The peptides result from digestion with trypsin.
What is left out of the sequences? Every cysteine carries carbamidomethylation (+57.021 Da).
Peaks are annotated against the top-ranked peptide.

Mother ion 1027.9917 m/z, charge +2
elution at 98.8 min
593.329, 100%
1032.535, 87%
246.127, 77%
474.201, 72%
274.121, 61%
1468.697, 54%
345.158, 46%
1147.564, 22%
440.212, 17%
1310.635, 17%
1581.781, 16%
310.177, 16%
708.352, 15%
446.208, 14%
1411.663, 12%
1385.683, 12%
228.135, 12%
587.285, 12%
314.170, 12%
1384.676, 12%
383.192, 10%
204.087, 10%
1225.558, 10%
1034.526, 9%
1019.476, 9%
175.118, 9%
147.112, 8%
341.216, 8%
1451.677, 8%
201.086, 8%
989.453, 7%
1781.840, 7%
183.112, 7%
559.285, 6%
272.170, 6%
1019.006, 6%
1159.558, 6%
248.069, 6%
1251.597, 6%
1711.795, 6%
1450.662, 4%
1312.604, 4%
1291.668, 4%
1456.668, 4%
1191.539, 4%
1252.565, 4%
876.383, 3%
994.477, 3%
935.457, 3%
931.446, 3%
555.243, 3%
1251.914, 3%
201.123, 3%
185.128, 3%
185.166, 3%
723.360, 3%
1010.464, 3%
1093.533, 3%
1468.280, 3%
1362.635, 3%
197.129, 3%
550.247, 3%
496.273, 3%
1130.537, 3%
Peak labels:
147.112 y1
185.128 internal IA
201.086 internal AE
228.135 internal NL
246.127 a2
274.121 b2
310.177 y2
314.170 internal IAE
345.158 b3
440.212 internal DPNL
446.208 a4
474.201 b4
496.273 y4
587.285 b5
593.329 y5
708.352 y6
1019.476 precursor-17(2+)
1032.535 y9
1130.537 y10-17
1147.564 y10
1310.635 y11
1411.663 y12
1450.662 y13-18
1451.677 y13-17
1468.697 y13
1581.781 y14
1781.840 y16
ID: CIAEIGTYDPNLDPSVYK
Certainty: 99%
Alternative assignments: -
Modified residues: only the fixed ones | Precursor mass error: +1.1 ppm | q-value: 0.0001 | Neutral mass: 2053.969 Da | Order not shown by the fragments: C1-I2, P10-L12, S15-V16